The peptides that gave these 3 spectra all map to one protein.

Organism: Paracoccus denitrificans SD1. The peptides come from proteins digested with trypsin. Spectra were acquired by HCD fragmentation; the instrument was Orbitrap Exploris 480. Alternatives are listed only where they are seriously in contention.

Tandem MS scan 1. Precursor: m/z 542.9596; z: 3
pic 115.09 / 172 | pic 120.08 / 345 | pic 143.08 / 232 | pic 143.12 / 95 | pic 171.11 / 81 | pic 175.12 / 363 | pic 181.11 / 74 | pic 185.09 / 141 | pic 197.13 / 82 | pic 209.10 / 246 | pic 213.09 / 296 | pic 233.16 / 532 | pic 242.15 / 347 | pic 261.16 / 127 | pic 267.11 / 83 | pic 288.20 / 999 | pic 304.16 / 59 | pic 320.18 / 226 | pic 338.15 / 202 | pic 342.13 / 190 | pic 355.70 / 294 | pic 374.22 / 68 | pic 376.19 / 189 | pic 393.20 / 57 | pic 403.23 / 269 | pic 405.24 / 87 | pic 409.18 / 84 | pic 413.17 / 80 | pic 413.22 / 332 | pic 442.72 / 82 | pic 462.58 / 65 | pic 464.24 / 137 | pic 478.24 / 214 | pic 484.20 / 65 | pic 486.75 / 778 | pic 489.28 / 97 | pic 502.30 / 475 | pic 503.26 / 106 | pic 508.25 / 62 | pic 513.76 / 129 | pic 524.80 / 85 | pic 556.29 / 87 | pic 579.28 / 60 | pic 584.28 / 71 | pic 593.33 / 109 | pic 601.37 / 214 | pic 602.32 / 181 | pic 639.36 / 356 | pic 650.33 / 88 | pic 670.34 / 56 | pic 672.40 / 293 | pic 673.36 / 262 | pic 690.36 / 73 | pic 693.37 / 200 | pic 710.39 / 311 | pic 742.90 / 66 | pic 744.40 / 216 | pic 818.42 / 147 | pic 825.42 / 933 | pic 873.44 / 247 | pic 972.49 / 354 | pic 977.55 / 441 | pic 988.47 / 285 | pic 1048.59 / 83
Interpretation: AAVAEHAPAHAVVDLR (99%)
Peak identities: a2 = 115.09, b2 = 143.08, y1 = 175.12, b3 = 242.15, y2 = 288.20, internal AEH = 338.15, y3 = 403.23, y7^2 = 405.24, y13^3 = 462.58, b10^2 = 478.24, y9^2 = 489.28, y4 = 502.30, b11^2 = 513.76, y10^2 = 524.80, b6 = 579.28, y11^2 = 593.33, y5 = 601.37, b7 = 650.33, b14^2 = 670.34, y6 = 672.40, y13^2 = 693.37, y14^2 = 742.90, b9 = 818.42, y9 = 977.55, y10 = 1048.59
Probably mixed in: IFDAHVVER [z=2] - b2 = 261.16, y2 = 304.16, b3 = 376.19, y5 = 639.36, y6 = 710.39, y7 = 825.42, y8 = 972.49

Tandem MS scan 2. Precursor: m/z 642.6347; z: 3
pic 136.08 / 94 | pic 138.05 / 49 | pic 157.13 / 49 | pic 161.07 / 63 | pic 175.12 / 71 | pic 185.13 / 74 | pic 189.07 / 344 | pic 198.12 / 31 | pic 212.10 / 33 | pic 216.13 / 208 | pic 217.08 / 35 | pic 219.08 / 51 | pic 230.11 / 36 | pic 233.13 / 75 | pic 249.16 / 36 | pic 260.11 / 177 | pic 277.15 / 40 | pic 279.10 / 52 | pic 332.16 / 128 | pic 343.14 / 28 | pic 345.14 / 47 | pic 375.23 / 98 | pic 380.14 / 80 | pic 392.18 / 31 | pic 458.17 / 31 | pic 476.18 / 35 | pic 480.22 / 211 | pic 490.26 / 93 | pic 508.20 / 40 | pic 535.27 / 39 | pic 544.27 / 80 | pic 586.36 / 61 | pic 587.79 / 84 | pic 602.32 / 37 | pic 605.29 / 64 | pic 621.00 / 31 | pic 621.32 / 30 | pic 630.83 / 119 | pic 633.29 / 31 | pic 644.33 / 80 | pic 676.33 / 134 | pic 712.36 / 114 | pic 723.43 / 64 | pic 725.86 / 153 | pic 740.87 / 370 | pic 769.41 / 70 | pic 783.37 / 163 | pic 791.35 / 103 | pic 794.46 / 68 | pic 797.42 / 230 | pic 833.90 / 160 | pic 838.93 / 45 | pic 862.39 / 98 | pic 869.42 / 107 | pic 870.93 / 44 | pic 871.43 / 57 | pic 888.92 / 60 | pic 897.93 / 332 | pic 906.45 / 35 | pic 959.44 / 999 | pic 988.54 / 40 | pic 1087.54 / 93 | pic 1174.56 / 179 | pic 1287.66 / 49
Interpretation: MGATDYLSKPADADDVTR (99%)
Peak identities: imm. Y = 136.08, a2 = 161.07, y1 = 175.12, b2 = 189.07, internal SK-H2O = 198.12, internal GAT-H2O = 212.10, internal SK = 216.13, internal TD = 217.08, internal GAT = 230.11, internal YL-CO = 249.16, b3 = 260.11, internal YL = 277.15, internal DY = 279.10, b4-H2O = 343.14, internal GATD = 345.14, y3 = 375.23, internal TDY = 380.14, internal DYL = 392.18, b5-H2O = 458.17, b5 = 476.18, y9^2 = 480.22, y4 = 490.26, y10-H2O^2 = 535.27, y10^2 = 544.27, y11^2 = 587.79, y5 = 605.29, y12^2 = 644.33, y6 = 676.33, y13^2 = 725.86, y14^2 = 783.37, y7 = 791.35, y15^2 = 833.90, y8 = 862.39, y16^2 = 869.42, y17-H2O^2 = 888.92, y17^2 = 897.93, y9 = 959.44, y10 = 1087.54, y11 = 1174.56, y12 = 1287.66
Probably mixed in: IAM(ox)LGYGSQGHAHALNLR [z=3] - b2 = 185.13, b3 = 332.16, y5 = 586.36, y7 = 794.46, y9 = 988.54

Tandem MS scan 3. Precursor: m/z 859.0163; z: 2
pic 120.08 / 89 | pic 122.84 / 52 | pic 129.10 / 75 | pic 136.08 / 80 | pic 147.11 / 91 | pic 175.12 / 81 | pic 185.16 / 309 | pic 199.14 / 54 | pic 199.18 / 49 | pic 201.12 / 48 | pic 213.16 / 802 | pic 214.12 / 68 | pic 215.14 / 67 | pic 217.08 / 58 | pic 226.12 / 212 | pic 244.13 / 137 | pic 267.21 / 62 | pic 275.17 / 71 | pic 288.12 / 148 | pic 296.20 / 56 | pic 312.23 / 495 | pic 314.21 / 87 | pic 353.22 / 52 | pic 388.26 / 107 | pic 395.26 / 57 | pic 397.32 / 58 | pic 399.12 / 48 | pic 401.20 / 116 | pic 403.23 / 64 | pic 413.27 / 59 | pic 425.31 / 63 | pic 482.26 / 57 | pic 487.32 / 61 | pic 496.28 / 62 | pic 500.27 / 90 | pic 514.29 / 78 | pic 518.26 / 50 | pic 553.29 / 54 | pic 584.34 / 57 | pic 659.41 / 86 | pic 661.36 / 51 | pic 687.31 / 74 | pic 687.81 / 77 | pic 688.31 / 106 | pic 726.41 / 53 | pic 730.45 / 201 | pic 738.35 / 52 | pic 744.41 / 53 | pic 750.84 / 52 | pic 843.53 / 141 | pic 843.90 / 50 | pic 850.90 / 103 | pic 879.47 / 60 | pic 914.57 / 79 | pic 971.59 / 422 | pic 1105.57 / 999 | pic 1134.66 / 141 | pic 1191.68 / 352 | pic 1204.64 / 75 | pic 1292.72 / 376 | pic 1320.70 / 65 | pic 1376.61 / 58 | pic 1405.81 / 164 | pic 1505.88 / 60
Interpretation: IVVLTGYGAIATAVAAVK (99%)
Peak identities: y1-H2O = 129.10, imm. Y = 136.08, y1 = 147.11, a2 = 185.16, internal VV = 199.14, b2 = 213.16, internal LT = 215.14, internal ATA-H2O = 226.12, internal ATA = 244.13, b3 = 312.23, y4 = 388.26, a4 = 397.32, internal VVLT = 413.27, b4 = 425.31, y5 = 487.32, y7 = 659.41, y8 = 730.45, y9 = 843.53, y10 = 914.57, y11 = 971.59, y12 = 1134.66, y13 = 1191.68, y14 = 1292.72, y15 = 1405.81
Probably mixed in: LLSEAVPEFAPLFER [z=2] - y1 = 175.12, b3 = 314.21, b5 = 514.29, y7 = 879.47, y9 = 1105.57, y10 = 1204.64

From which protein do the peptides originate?
Photosynthetic apparatus regulatory protein RegA (Pden_2781, A1B5S1).

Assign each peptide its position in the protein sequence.
AAVAEHAPAHAVVDLR (48-63), IVVLTGYGAIATAVAAVK (85-102), MGATDYLSKPADADDVTR (103-120).

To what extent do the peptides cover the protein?
52/182 residues (29%).